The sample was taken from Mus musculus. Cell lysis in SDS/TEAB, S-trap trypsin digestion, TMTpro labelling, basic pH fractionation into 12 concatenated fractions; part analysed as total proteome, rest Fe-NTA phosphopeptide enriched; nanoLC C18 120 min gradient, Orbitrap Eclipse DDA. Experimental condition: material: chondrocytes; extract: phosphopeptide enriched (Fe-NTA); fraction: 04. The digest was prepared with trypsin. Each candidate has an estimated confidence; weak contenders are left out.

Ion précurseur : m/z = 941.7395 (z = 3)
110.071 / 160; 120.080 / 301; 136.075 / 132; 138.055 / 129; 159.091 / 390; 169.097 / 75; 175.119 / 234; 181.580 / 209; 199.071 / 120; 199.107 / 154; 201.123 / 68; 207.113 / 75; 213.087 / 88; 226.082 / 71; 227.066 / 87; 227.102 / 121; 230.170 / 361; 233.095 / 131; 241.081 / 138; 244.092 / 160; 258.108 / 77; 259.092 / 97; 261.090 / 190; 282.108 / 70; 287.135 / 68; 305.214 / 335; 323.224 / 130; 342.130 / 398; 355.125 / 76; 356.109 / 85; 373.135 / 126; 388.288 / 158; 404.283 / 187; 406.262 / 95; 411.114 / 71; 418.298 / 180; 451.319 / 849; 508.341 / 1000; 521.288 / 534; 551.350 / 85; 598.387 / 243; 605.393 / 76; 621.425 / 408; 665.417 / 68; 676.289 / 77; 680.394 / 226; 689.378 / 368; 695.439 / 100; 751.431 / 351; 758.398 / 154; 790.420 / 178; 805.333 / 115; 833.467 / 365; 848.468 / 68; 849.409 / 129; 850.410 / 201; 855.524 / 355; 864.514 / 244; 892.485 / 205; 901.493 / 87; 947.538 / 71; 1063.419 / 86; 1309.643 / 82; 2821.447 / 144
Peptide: [TMTpro]-VFEALIQDDS[Phospho]EEEEEEEENR (fairly high, 90%)
PTMs: a TMTpro tag on the N-terminus and phosphorylation on S10 | Monoisotopic mass: 2822.1980 Da | Error: -0.5 ppm | Protein match: ATP-binding cassette sub-family F member 1 (Abcf1, Q6P542) | Location: 129-148 | Measured neutral mass: 2822.197 Da | Termini: one end was not made by the enzyme
Identified fragments:
- 120.080: immonium F
- 175.119: y_1
- 305.214: intact tag
- 404.283: b_1
- 551.350: b_2
- 676.289: y_5
- 680.394: b_3
- 751.431: b_4
- 805.333: y_6
- 864.514: b_5
- 1063.419: y_8